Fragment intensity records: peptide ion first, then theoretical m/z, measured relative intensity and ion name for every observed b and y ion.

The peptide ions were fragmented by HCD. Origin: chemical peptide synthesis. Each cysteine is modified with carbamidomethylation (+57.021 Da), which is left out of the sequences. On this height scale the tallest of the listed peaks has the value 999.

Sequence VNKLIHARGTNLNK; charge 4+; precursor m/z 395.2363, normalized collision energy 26
147.113	90	y1
214.119	40	b2
261.156	50	y2
337.521	90	y9 3+
342.214	10	b3
353.224	10	b6 2+
374.240	10	y3
375.216	20	y10 3+
402.235	30	b11 3+
412.911	40	y11 3+
437.249	130	y8 2+
455.298	40	b4
455.609	320	y12 3+
477.944	20	b13 3+
488.283	220	y4
493.623	999	y13 3+
505.778	250	y9 2+
562.320	270	y10 2+
602.849	110	b11 2+
618.862	400	y11 2+
659.391	50	b12 2+
682.910	30	y12 2+

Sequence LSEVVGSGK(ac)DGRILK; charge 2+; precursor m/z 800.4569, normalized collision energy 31
147.113	50	y1
201.123	110	b2
260.197	50	y2
330.166	330	b3
429.234	250	b4
508.298	30	y9 2+
528.303	40	b5
536.809	90	y10 2+
586.343	70	y11 2+
586.404	120	y5
614.320	20	b12 2+
635.878	110	y12 2+
700.399	90	y13 2+
701.430	80	y6
743.915	90	y14 2+
871.536	40	y7
928.557	160	y8
1015.589	220	y9
1072.611	999	y10
1171.679	549	y11
1227.633	30	b12
1270.748	100	y12
1340.717	40	b13
1399.790	30	y13
1453.801	40	b14

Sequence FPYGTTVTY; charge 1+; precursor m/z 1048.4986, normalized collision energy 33
182.081	43	y1
245.128	999	b2
283.129	380	y2
382.197	43	y3
408.192	489	b3
465.213	695	b4
566.261	467	b5
641.314	33	y6
667.309	402	b6
766.377	304	b7
804.377	54	y7
867.425	163	b8
901.430	271	y8

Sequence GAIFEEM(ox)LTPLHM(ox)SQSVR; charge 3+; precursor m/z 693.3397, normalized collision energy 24
129.066	30	b2
175.119	30	y1
242.150	340	b3
361.219	40	y3
389.218	60	b4
430.706	50	y7 2+
518.261	40	b5
535.774	440	y9 2+
576.310	20	y5
586.298	250	y10 2+
642.840	100	y11 2+
647.304	20	b6
716.358	170	y12 2+
723.345	30	y6
780.879	400	y13 2+
794.339	30	b7
845.400	629	y14 2+
860.404	30	y7
907.423	30	b8
918.935	999	y15 2+
975.477	80	y16 2+
1008.471	40	b9
1070.541	110	y9
1171.589	20	y10

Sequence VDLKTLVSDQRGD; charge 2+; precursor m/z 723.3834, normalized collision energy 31
215.103	120	b2
328.187	70	b3
347.167	30	y3
456.282	80	b4
475.226	490	y4
557.329	170	b5
559.794	260	y10 2+
590.253	70	y5
616.336	519	y11 2+
628.354	90	b11 2+
670.413	140	b6
673.849	120	y12 2+
677.285	420	y6
769.482	90	b7
776.353	440	y7
889.437	470	y8
971.541	60	b9
990.485	999	y9
1118.580	110	y10
1231.664	30	y11

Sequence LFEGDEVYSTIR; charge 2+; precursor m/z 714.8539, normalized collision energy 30
175.119	120	y1
261.160	589	b2
288.203	40	y2
389.251	80	y3
390.202	80	b3
447.224	20	b4
476.283	270	y4
562.251	30	b5
584.778	20	y10 2+
639.346	649	y5
658.312	40	y11 2+
691.293	20	b6
738.414	310	y6
790.362	10	b7
867.457	290	y7
982.484	170	y8
1039.505	799	y9
1168.548	999	y10
1315.616	110	y11

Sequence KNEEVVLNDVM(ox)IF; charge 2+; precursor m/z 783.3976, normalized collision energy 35
166.086	624	y1
243.145	156	b2
279.170	812	y2
350.187	31	b6 2+
372.188	156	b3
406.729	62	b7 2+
426.206	437	y3
463.751	62	b8 2+
501.230	250	b4
521.264	531	b9 2+
525.274	94	y4
570.798	62	b10 2+
600.299	780	b5
699.367	999	b6
812.451	437	b7
926.494	94	b8
1041.521	780	b9
1140.589	281	b10
1287.625	156	b11

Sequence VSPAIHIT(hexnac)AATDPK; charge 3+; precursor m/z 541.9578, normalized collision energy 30
147.113	40	y1
187.108	210	b2
244.166	999	y2
355.198	30	b4
359.193	10	y3
468.282	20	b5
531.277	20	y5
578.796	10	y9 2+
602.314	30	y6
605.341	30	b6
718.425	30	b7
719.383	60	y12 2+
762.899	10	y13 2+
1019.526	10	y8

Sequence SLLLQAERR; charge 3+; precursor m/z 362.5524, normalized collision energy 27
166.114	10	y2 2+
175.119	60	y1
201.123	90	b2
330.183	70	y5 2+
331.220	60	y2
386.725	290	y6 2+
443.267	999	y7 2+
499.809	60	y8 2+
531.300	20	y4
659.358	20	y5
755.430	20	b7

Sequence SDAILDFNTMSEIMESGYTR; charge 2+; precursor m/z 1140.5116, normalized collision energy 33
175.119	240	y1
203.066	170	b2
274.103	999	b3
276.167	40	y2
387.187	350	b4
496.251	70	y4
500.271	60	b5
583.283	280	y5
712.326	150	y6
843.367	290	y7
956.451	260	y8
1085.493	140	y9
1172.525	380	y10
1303.566	320	y11
1404.613	240	y12
1518.656	240	y13
1665.725	140	y14
1780.752	60	y15

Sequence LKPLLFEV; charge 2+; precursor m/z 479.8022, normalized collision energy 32
118.086	999	y1
242.186	439	b2
247.129	219	y2
339.239	61	b3
394.197	122	y3
452.323	195	b4
507.281	49	y4
565.407	171	b5
712.476	231	b6
717.418	378	y6
841.518	231	b7
845.513	195	y7